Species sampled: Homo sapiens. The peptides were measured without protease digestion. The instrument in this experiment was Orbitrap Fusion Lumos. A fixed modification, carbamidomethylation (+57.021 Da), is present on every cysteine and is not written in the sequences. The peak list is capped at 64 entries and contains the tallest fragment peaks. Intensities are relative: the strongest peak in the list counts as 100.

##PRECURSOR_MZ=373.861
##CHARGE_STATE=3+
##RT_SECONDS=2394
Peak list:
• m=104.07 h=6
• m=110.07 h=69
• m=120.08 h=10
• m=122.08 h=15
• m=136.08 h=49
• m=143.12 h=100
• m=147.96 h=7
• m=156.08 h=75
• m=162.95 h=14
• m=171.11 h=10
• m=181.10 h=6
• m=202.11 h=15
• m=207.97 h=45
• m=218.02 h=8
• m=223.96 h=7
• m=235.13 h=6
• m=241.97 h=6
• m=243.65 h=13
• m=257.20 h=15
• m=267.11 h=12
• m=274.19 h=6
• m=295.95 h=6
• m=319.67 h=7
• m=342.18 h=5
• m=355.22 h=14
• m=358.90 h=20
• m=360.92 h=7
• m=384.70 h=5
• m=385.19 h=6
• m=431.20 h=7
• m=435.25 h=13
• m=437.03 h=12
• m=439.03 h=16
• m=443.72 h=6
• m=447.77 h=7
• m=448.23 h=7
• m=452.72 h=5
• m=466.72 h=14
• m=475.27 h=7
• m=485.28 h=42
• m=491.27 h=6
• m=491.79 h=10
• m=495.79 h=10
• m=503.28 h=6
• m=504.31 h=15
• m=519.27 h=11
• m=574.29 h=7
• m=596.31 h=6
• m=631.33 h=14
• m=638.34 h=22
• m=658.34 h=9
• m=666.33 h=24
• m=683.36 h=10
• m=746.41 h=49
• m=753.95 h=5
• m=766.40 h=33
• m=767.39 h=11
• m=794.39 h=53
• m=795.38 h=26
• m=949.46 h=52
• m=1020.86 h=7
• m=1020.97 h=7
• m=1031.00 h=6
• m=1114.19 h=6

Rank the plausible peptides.
#1 GLYQRAFQH - strong

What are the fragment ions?
a(2) at 143.12, y(1) at 156.08, immonium H at 110.07, y(7) at 949.46, immonium Y at 136.08, y(7)-NH3 2+ at 466.72, y(2)-NH3 at 267.11, YQRA internal at 519.27, immonium F at 120.08, b(2) at 171.11, y(5) at 658.34, YQR internal at 448.23, y(3) at 431.20, y(6)-NH3 2+ at 385.19, QRAF internal at 503.28

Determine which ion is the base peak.
m/z 143.12 is labelled a(2), which refers to the first 2 residues (GL), charge 1+, minus CO.